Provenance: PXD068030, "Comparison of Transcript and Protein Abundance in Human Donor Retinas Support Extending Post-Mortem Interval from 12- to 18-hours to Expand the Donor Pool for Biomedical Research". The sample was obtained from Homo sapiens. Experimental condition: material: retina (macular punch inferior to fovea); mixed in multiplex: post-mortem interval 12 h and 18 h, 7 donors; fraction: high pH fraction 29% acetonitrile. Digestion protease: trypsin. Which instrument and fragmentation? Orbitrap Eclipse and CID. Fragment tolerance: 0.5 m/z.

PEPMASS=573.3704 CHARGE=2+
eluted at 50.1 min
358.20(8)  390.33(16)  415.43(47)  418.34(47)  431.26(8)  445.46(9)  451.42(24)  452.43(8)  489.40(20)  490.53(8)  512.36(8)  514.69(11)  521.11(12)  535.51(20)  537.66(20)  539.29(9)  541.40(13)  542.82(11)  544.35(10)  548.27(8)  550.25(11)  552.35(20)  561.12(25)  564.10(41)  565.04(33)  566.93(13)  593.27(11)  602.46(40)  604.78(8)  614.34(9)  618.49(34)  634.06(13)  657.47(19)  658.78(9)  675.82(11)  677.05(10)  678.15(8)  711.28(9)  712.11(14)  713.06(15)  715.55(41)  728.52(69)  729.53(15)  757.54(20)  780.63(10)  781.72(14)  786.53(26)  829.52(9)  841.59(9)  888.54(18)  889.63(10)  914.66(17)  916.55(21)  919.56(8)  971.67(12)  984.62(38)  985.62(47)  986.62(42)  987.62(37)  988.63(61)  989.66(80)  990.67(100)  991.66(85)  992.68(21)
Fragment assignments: 431.26 = y4, 544.35 = y5 +I, 657.47 = y6 +I, 728.52 = y7 +A, 418.34 = b1 +(tmtpro)-I, 489.40 = b2 +A, 602.46 = b3 +I, 715.55 = b4 +I, 786.53 = b5 +A, 914.66 = b6 +Q, 971.67 = b7 +G, 390.33 = a1, 564.10 = precursor-18^2+, 490.53 = b2 M+1, 729.53 = y7 M+1
Peptide candidates:
#1 (tmtpro)-IAIIAQGR | 99%
Chemical formula: C45[13C]7H93N13[15N]2O13 | Monoisotopic mass: 1144.7253 Da | Error: +0.8 ppm | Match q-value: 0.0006 | Neutral mass: 1144.726 Da